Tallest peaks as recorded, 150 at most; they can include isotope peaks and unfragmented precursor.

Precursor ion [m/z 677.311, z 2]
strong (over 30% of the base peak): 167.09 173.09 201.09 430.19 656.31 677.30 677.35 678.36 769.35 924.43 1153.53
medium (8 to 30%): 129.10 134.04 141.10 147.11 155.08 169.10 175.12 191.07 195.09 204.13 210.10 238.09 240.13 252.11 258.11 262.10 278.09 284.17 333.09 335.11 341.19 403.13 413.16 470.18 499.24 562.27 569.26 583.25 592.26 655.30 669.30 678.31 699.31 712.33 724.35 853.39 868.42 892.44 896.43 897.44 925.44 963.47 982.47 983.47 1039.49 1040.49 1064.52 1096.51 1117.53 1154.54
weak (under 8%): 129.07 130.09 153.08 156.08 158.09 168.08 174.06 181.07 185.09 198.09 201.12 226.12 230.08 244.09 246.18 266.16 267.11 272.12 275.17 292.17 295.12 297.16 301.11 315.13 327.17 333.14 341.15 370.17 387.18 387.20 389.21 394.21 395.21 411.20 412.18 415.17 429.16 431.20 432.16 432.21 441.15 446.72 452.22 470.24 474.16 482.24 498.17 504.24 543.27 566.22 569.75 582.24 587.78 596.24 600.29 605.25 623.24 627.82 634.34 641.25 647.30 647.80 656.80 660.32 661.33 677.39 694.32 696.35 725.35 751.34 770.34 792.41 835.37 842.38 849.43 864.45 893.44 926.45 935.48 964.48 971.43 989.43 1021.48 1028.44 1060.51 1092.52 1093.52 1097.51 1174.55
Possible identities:
  AEGGGGGGRPGAPAAGD - 99%
Chemical formula: C53H84N20O22; Cleavages seen: 12 of 16; Protein: Heterogeneous nuclear ribonucleoprotein U (HNRNPU, Q00839); Residues: 216-232; Protein's organism: Homo sapiens; Neutral mass: 1352.607 Da; Stretches of unproven order: A1-E2, G8-R9, P10-G11
Fragment annotation: y1 134.04; a2 173.09; y2 191.07; b2 201.09; int. PGA 226.12; int. APA 240.13; y3-H2O 244.09; b3 258.11; y3 262.10; int. GAPA 297.16; int. EGGG 301.11; b4 315.13; y4 333.14; int. PGAPA 394.21; y5-H2O 412.18; y5 430.19; y5 iso1 431.20; y8 655.30; b9 699.31; b11 853.39; y10 868.42; a12 896.43; a12 iso1 897.44; b12 924.43; y12 982.47; y12 iso1 983.47; b13 1021.48; y13 1039.49; y13 iso1 1040.49; a14 1064.52; b14 1092.52; b14 iso1 1093.52; y14 1096.51; y14 iso1 1097.51; y15 1153.53; y15 iso1 1154.54

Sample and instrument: The sample was prepared from Homo sapiens. The sample: clinical group: histologically normal; time: fetal; material: brain; extract: basic reversed-phase peptide fractionation; method: basic reversed-phase fractionation, LTQ Orbitrap Elite; fraction: 16. Dissociation method: HCD.